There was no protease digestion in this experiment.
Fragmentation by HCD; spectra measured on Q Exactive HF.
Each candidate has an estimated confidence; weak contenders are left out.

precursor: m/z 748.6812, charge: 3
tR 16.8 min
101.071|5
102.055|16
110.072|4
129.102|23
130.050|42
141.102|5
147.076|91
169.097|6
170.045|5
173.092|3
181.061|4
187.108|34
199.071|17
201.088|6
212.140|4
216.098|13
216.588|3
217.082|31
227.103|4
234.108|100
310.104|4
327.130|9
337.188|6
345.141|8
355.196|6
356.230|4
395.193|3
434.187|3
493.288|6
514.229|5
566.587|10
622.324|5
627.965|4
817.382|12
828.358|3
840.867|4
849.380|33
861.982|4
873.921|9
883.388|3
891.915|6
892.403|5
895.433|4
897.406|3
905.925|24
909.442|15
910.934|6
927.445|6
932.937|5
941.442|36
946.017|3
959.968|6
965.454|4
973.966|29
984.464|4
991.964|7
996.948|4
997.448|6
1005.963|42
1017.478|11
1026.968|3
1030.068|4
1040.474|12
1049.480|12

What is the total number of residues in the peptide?
It has 19 residues.

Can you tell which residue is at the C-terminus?
Q (glutamine).

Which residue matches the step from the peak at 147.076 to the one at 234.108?
The spacing of 87.032 matches serine (S), whose residue mass is 87.032.

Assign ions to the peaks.
y1 at 147.076, y2 at 234.108, y4 at 434.187, b3 at 356.230, b4 at 493.288, b8^2 at 514.229, b14^2 at 849.380, b15^2 at 905.925, b16^2 at 941.442, b17^2 at 1005.963, b18^2 at 1049.480, y1-NH3 at 130.050, y2-H2O at 216.098, y2-NH3 at 217.082, y3-H2O at 345.141, b14-NH3^2 at 840.867, b15-NH3^2 at 897.406, b16-NH3^2 at 932.937, b17-NH3^2 at 997.448, b18-H2O^2 at 1040.474, int. EA-CO at 173.092, int. EA at 201.088, Q immonium at 101.071, E immonium at 102.055, H immonium at 110.072

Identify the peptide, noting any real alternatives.
KVQHEM(+15.99)EEAQERADIAESQ 0.99

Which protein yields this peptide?
Fast skeletal muscle myosin heavy chain isoform 2 (G0YU49), residues 1901 to 1919 (other genes whose proteins hold it: 3).

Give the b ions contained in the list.
b3, b4, b8, b14, b15, b16, b17 and b18.

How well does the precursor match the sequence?
Calc. m/z 748.6781, error +4.2 ppm.